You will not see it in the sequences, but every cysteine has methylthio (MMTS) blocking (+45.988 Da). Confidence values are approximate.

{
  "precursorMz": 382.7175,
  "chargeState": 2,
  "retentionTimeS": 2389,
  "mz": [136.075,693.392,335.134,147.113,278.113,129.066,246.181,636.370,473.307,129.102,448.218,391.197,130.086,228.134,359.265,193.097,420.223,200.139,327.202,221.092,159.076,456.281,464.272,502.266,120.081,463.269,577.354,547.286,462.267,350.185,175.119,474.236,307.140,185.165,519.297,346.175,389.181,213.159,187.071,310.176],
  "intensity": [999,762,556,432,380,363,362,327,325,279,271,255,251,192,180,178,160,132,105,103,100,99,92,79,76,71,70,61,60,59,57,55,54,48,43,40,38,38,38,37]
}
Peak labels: 147.113 -> y1 +K | 246.181 -> y2 +V | 359.265 -> y3 +L | 473.307 -> y4 +N | 636.370 -> y5 +Y | 693.392 -> y6 +G | 129.066 -> b2 +AG | 129.102 -> y1-H2O | 130.086 -> y1-NH3 | 456.281 -> y4-NH3 | 310.176 -> y5-NH3^2+ | 185.165 -> int(LV-CO) | 193.097 -> int(GY-CO) | 200.139 -> int(NL-CO) | 213.159 -> int(LV) | 221.092 -> int(GY) | 228.134 -> int(NL) | 278.113 -> int(YN) | 327.202 -> int(NLV) | 335.134 -> int(GYN) | 391.197 -> int(YNL) | 448.218 -> int(GYNL) | 136.075 -> imm(Y)
Rank 1: AGYNLVK
Estimated confidence: confident, 99%
Modifications: none
Elemental formula: C35H57N9O10
Calculated monoisotopic mass: 763.4228 Da
Matched intensity: 85%
Backbone bonds with an ion: 6 of 6
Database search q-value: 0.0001
Protein: Uncharacterized protein (AXG93_2727s1350, A0A176VBT1)
Residues: 134-140
Precursor neutral mass: 763.420 Da
Order not fixed by the main ion series: none

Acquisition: Material from Marchantia polymorpha was analysed. The protease used was trypsin. These are HCD spectra acquired on Orbitrap Exploris 480.